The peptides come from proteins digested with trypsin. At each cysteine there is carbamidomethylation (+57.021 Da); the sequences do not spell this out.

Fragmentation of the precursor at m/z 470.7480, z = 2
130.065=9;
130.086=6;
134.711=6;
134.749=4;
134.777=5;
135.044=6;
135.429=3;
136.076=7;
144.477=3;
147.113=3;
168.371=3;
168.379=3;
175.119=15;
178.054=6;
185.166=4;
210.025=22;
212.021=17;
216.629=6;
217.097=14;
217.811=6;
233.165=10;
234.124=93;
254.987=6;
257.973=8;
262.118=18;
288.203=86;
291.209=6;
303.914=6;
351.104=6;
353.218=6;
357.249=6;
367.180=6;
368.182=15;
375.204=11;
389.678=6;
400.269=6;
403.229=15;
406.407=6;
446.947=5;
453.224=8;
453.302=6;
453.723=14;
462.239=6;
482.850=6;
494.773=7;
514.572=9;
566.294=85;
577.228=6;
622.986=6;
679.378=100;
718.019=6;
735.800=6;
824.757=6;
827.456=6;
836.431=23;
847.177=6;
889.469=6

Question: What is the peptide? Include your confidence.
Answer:
- NFIYDLR: near certain

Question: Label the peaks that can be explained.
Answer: y1 = 175.119 | y2 = 288.203 | y3 = 403.229 | y4 = 566.294 | y5 = 679.378 | b2 = 262.118 | b3 = 375.204 | a2 = 234.124 | parent-NH3++ = 462.239 | immonium Y = 136.076

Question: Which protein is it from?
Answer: PmbA (cbdbA494, A0A916KM23), residues 298 to 304.